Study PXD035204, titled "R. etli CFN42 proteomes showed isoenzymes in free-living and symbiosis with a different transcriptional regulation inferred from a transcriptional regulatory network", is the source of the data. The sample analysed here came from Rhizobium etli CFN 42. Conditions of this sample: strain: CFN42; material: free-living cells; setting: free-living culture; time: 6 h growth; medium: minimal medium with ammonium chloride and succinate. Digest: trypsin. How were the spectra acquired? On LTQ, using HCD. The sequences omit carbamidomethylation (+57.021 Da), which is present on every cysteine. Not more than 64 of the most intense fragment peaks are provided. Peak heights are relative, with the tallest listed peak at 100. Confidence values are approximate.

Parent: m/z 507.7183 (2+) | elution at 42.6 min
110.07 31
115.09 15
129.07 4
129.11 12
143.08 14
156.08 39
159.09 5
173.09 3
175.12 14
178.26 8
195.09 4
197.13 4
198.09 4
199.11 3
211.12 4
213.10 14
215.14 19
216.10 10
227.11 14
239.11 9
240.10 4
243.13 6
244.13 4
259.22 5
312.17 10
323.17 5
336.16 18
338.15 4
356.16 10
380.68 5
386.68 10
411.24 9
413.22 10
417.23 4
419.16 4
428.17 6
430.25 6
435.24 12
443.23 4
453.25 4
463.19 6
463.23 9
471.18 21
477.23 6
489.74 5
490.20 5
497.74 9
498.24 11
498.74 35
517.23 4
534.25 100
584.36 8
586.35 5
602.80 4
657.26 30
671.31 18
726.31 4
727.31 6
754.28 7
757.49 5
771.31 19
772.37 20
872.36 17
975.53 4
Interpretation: AATNWDEAH
Confidence in the match: almost certain, 99%
Modifications: none | Chemical formula: C43H59N13O16 | Share of listed intensity explained: 33% | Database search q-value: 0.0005 | Species: Rhizobium etli | Order not fixed by the main ion series: none
Fragment ions: 110.07 [imm H], 115.09 [a2], 143.08 [b2], 156.08 [y1], 159.09 [imm W], 227.11 [y2], 244.13 [b3], 338.15 [y3-H2O], 356.16 [y3], 428.17 [y7-NH3²⁺], 463.19 [y8-H2O²⁺], 471.18 [y4], 657.26 [y5], 754.28 [y6-NH3], 771.31 [y6], 872.36 [y7]